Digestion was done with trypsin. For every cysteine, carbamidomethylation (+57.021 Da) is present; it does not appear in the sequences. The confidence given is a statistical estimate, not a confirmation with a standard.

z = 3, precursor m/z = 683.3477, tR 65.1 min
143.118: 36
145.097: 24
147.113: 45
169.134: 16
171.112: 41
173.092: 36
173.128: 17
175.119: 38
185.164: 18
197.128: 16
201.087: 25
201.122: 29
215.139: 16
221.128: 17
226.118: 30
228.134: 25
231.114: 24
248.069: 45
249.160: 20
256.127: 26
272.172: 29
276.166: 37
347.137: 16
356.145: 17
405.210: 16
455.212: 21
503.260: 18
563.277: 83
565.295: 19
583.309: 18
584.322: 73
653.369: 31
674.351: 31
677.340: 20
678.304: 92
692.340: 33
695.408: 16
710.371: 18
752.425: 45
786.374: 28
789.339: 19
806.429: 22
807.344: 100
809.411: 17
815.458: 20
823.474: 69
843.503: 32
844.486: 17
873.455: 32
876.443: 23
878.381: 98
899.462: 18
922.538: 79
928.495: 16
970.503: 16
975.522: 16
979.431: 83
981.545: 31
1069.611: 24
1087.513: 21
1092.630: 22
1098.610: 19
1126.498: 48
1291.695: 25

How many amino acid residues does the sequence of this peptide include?
20 amino acid residues.

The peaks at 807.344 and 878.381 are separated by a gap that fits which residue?
A gap of 71.037 fits alanine (A), residue mass 71.037.

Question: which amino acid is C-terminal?
The residue is arginine (R).

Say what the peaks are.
{"y1 +R": 175.12, "y2 +T": 276.17, "y3 +E": 405.21, "y5 +GT": 563.28, "y6 +D": 678.30, "y7 +E": 807.34, "y8 +A": 878.38, "y9 +T": 979.43, "y10 +F": 1126.50, "b2 +VA": 171.11, "b3 +G": 228.13, "b10": 922.54, "b11 +F": 1069.61, "y7-H2O": 789.34, "a2": 143.12, "parent-H2O^3": 677.34, "TA-CO internal": 145.10, "TA internal": 173.09, "AE internal": 201.09, "AGP internal": 226.12}

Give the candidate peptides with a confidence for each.
VAGPGKAELVFTAEDGTETR, probability 99%